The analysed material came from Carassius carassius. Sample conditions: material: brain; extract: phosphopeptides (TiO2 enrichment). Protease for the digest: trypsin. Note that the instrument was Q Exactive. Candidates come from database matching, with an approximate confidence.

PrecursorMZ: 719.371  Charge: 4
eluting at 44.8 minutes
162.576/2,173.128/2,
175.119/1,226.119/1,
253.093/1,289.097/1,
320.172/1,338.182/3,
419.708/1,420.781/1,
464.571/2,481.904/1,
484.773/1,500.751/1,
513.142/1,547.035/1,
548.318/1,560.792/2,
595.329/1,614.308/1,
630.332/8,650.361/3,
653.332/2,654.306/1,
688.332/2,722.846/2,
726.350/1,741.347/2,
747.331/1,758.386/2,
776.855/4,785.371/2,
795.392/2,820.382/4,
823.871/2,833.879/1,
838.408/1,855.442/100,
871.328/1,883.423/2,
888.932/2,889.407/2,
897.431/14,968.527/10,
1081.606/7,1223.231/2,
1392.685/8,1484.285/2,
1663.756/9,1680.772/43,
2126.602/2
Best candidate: LSHPIKNTNDANSC(cam)QIIIPQNQVNR - very strong
Molecular formula: C120H200N40O40S; Calculated mass: 2873.4566 Da; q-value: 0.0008; Neutral mass: 2873.455 Da; Peptide ends: one end was not made by the enzyme
Peak assignments:
173.13,a2
175.12,y1
226.12,int PQ
289.10,int C(cam)Q
320.17,b3-H2O
338.18,b3
419.71,y7-NH3(2+)
484.77,y8(2+)
548.32,b5
560.79,b10(2+)
630.33,y5
653.33,b12(2+)
688.33,b13-NH3(2+)
758.39,y6
776.86,b14(2+)
838.41,y7-NH3
855.44,y7
897.43,b16(2+)
968.53,y8
1081.61,y9
1392.69,b13
1663.76,b15-NH3
1680.77,b15